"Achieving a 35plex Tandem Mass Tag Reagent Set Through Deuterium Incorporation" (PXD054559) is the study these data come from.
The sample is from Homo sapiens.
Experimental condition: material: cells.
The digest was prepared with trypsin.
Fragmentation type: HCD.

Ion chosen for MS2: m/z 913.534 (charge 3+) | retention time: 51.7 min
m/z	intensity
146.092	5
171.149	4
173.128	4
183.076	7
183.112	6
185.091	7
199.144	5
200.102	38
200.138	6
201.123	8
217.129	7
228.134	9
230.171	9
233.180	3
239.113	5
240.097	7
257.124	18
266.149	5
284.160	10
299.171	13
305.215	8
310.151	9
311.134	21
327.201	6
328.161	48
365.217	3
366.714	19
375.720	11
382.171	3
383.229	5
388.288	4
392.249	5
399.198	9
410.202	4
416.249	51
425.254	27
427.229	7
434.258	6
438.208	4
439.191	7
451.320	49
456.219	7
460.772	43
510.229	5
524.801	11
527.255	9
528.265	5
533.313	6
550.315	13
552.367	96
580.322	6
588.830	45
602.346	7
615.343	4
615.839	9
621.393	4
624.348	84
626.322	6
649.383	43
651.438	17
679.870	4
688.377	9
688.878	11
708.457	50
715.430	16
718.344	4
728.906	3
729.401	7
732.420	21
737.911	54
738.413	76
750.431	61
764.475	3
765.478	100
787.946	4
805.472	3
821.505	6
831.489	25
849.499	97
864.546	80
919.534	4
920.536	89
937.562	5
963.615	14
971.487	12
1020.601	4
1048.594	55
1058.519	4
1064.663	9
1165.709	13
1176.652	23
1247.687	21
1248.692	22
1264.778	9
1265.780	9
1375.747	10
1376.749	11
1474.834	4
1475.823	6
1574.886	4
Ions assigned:
m/z 171.149: internal VV-CO
m/z 173.128: internal TV-CO
m/z 183.112: internal TV-H2O
m/z 199.144: internal VV
m/z 200.102: internal AQ
m/z 200.138: internal QV-CO
m/z 201.123: internal TV
m/z 228.134: internal QV
m/z 257.124: internal QQ
m/z 299.171: internal VAQ
m/z 305.215: whole tag
m/z 327.201: internal QVV
m/z 328.161: internal AQQ
m/z 392.249: b1+
m/z 399.198: internal AQQA
m/z 427.229: internal VAQQ
m/z 451.320: y1+
m/z 456.219: internal QQAQ
m/z 550.315: b3+
m/z 552.367: y2+
m/z 621.393: a4+
m/z 649.383: b4+
m/z 651.438: y3+
m/z 708.457: y4+
m/z 732.420: b5-H2O+
m/z 750.431: b5+
m/z 765.478: y5+
m/z 821.505: a6+
m/z 831.489: b6-H2O+
m/z 849.499: b6+
m/z 864.546: y6+
m/z 920.536: b7+
m/z 963.615: y7+
m/z 1020.601: a8+
m/z 1048.594: b8+
m/z 1064.663: y8+
m/z 1165.709: y9+
m/z 1176.652: b9+
m/z 1247.687: b10+
m/z 1248.692: b10+ 13C
m/z 1264.778: y10+
m/z 1265.780: y10+ 13C
m/z 1375.747: b11+
m/z 1376.749: b11+ 13C
Putative peptide: [+304.2071]-SGTVTVAQQAQVVTTVVGGVTK[+304.2071] (near certain, 99%)
Modifications: a TMTpro tag on the N-terminus and a TMTpro tag on K22 | Formula: C107[13C]14H210N28[15N]4O38 | Intensity explained: 62% | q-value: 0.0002 | Organism: Homo sapiens | Measured neutral mass: 2737.580 Da